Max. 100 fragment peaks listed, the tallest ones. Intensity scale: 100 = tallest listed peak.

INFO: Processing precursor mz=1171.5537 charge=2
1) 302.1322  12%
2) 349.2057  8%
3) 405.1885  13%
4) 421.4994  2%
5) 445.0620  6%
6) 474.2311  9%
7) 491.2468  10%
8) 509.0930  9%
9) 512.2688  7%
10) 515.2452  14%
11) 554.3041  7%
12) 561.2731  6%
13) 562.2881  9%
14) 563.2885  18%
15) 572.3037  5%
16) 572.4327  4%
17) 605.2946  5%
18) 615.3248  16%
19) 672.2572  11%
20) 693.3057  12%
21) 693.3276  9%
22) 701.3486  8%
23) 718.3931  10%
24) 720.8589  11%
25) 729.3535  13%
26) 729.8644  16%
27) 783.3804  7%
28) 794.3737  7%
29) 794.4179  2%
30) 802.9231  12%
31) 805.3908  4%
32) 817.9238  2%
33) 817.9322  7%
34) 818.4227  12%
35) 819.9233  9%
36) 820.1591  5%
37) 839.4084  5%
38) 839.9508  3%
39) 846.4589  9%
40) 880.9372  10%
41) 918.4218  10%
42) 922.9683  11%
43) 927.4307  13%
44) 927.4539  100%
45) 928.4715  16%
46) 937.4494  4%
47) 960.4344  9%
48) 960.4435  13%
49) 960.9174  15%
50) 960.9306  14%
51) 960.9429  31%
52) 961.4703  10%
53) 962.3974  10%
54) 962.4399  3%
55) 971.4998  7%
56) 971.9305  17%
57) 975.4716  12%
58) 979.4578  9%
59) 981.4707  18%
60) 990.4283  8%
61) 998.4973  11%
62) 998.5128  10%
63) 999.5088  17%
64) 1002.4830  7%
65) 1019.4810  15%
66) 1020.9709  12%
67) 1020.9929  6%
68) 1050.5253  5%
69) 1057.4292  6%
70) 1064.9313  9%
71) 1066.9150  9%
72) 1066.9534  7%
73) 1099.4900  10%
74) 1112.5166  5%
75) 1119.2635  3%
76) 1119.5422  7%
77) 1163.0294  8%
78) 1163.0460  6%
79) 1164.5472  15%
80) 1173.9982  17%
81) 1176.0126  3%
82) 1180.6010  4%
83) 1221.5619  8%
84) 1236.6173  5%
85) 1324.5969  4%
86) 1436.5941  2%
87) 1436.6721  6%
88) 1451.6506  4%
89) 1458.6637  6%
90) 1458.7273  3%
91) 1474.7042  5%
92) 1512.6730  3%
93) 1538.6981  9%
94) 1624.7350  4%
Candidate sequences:
1. AYIEQLSSQTNQANTMANTEK | 0.90
Modifications: none; Calculated monoisotopic mass: 2341.0856 Da; Mass error: +3.1 ppm; Matched intensity: 9%; Source protein: Chromosome partition protein Smc (NEF87_003522, A0ABY6HUP1); Residues whose order the peaks leave open: A1-Q5, S7-T10, N11-Q12, A13-N14, N18-K21
Fragment assignments: 491.2468 is y4, 562.2881 is y5 +A, 693.3276 is y6 +M, 794.3737 is y7 +T, 979.4578 is y9 +AN, 1221.5619 is y11 +NQ, 1624.7350 is y15, 605.2946 is b5, 962.4399 is y9-NH3, 701.3486 is b6-NH3, 1002.4830 is b9-H2O, 1163.0294 is precursor-NH3 2+

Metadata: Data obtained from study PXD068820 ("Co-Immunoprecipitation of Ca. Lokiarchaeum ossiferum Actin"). Taxon: Candidatus Lokiarchaeum ossiferum. Experimental condition: material: formaldehyde-crosslinked cell lysate; treatment: anti-Lokiactin antibody pull-down; extract: immunoprecipitation, on-bead digest. The digestion used trypsin. The data come from timsTOF HT.